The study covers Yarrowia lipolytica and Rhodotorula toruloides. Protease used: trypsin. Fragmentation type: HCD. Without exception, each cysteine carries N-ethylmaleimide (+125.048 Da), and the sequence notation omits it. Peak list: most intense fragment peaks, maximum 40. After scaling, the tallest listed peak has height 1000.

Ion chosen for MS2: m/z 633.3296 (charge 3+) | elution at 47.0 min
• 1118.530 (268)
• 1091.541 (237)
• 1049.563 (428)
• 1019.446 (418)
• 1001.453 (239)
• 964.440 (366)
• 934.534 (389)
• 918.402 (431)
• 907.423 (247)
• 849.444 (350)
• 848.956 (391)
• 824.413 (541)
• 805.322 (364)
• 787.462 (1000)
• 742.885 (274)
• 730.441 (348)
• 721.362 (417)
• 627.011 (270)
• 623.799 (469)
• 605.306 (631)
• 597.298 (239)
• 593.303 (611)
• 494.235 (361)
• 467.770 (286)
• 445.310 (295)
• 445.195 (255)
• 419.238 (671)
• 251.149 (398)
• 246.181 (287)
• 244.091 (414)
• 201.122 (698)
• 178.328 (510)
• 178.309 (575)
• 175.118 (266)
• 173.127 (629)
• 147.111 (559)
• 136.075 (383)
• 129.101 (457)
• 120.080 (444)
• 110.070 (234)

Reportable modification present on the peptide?
No.

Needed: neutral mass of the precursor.
1896.967 Da, the result of (m/z minus 1.00728) times 3.

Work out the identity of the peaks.
y1 147.111; y4 445.310; y7 730.441; y8 787.462; y9 934.534; y9^2 467.770; y10 1049.563; y15^2 824.413; b2 251.149; b4 494.235; b5 593.303; b6 721.362; b8 964.440; y1-H2O 129.101; DQ internal 244.091; H immonium 110.070; F immonium 120.080

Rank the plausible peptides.
LHDQVQQDFGGLDGLKK
Probability correct: 99%

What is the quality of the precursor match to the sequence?
Calculated m/z 633.3304 implies an error of -1.3 ppm.

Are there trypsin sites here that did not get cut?
Missed after K16; count 1.

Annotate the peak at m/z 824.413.
m/z 824.413 is y15^2: the last 15 residues (DQVQQDFGGLDGLKK), charge 2+.